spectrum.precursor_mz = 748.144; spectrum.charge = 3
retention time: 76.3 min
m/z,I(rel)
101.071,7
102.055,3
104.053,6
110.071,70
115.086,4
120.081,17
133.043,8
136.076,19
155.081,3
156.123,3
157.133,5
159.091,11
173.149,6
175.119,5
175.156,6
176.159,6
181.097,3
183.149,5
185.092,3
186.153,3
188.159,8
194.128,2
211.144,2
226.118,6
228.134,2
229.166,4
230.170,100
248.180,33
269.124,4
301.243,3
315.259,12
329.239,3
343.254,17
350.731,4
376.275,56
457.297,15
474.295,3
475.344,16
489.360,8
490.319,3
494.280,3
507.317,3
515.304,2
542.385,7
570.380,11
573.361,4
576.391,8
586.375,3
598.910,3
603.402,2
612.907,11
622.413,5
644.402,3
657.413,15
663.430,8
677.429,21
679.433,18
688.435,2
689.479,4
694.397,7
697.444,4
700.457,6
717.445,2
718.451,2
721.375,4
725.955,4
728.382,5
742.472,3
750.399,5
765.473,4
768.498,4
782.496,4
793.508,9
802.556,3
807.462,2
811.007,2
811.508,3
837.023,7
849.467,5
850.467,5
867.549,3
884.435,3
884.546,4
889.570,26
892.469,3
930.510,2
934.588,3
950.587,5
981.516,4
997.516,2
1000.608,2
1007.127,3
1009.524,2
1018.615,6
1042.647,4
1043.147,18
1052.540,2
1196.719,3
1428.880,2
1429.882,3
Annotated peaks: 102.06 [imm(E)], 120.08 [imm(F)], 230.17 [tag ion], 315.26 [a(1)], 343.25 [b(1)], 376.28 [y(1)], 457.30 [b(2)], 475.34 [y(2)], 542.39 [a(3)], 570.38 [b(3)], 612.91 [b(7)(2+)], 622.41 [y(3)], 657.41 [b(4)], 677.43 [b(8)(2+)], 679.43 [y(4)], 688.44 [y(8)(2+)], 697.44 [internal PLK[TMT6plex]E], 717.45 [b(9)-NH3(2+)], 725.96 [b(9)(2+)], 742.47 [parent-NH3(3+)], 782.50 [b(10)(2+)], 793.51 [y(10)(2+)], 811.01 [b(11)(2+)], 811.51 [b(11)(2+) M+1], 837.02 [y(11)(2+)], 867.55 [b(6)], 884.55 [b(12)(2+)], 889.57 [y(6)], 950.59 [y(13)(2+)], 1000.61 [y(7)-H2O], 1018.62 [y(7)]
Sequence: [TMT6plex]-LNLSPLK[TMT6plex]EPIGFVK[TMT6plex]
Probability: 99%
Formula: C98[13C]12H183N20[15N]3O25
Monoisotopic mass: 2241.4069 Da
Matched intensity: 50%
Source protein: Synaptophysin-like 1 (sypl1, I3KJH1)

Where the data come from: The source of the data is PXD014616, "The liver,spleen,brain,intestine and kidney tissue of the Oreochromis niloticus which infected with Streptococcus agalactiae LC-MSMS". Sample source (organism): Oreochromis niloticus niloticus. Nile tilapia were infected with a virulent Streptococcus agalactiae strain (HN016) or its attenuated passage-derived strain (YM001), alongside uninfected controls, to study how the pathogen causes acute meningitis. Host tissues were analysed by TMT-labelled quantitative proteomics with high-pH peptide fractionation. Tissue lysis in urea/SDS, reduction, alkylation, trypsin digestion, TMT labelling, pooling, high-pH reversed-phase fractionation, then nanoLC C18 with Q Exactive MS/MS (m/z 350-1300). Experimental condition: fraction: 10. The proteins were cleaved with trypsin. Acquisition details: instrument Q Exactive, fragmentation HCD.